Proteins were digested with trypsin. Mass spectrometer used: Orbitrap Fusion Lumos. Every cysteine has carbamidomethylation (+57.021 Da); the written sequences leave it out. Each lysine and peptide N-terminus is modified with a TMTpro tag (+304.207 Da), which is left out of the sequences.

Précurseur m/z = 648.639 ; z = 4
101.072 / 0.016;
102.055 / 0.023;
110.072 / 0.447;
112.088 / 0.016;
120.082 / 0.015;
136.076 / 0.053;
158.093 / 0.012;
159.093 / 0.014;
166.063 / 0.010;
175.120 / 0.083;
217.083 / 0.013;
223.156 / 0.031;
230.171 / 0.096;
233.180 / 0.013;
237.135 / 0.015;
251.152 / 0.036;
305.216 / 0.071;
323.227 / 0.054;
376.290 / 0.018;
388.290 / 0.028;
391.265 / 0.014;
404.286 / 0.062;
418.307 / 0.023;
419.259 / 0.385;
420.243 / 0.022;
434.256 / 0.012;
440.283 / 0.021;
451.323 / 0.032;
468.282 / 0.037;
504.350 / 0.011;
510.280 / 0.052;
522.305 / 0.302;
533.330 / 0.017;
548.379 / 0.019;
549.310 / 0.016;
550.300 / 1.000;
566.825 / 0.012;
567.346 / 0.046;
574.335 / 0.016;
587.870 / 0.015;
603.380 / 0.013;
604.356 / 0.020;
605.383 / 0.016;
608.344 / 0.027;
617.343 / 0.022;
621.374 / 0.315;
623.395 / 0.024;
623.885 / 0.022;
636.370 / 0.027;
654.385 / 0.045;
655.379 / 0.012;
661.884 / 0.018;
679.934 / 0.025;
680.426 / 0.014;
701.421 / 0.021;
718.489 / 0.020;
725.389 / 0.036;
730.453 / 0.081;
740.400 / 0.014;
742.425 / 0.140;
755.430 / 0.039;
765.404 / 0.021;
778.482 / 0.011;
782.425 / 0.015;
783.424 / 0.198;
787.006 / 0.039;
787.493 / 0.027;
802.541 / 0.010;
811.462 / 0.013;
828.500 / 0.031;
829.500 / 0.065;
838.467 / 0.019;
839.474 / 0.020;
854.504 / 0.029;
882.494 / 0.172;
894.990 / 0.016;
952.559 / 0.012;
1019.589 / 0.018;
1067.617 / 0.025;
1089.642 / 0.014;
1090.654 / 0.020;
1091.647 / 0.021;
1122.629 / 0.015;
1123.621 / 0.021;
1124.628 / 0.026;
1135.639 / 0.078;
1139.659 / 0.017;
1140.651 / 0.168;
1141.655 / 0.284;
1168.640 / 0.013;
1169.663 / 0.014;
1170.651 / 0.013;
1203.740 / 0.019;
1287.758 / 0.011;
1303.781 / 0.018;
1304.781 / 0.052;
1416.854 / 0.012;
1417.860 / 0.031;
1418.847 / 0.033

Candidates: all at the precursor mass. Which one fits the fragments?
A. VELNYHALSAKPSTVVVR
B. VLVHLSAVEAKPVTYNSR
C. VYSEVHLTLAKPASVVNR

C: VYSEVHLTLAKPASVVNR.

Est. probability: 0.99
Fragment ions: imm. E (102.055), imm. H (110.072), imm. R-NH3 (112.088), imm. Y (136.076), y1-NH3 (158.093), y1 (175.120), cleaved tag (305.216), a1 (376.290), b1 (404.286), b6++ (510.280), b7++ (566.825), b2 (567.346), y5 (574.335), y8++ (587.870), b8-H2O++ (608.344), b8++ (617.343), y9++ (623.395), b3-H2O (636.370), b3 (654.385), y10++ (679.934), y7-NH3 (725.389), y11++ (730.453), y7 (742.425), a4 (755.430), b4-H2O (765.404), y12-NH3++ (778.482), b4 (783.424), y12++ (787.006), a5 (854.504), b5 (882.494)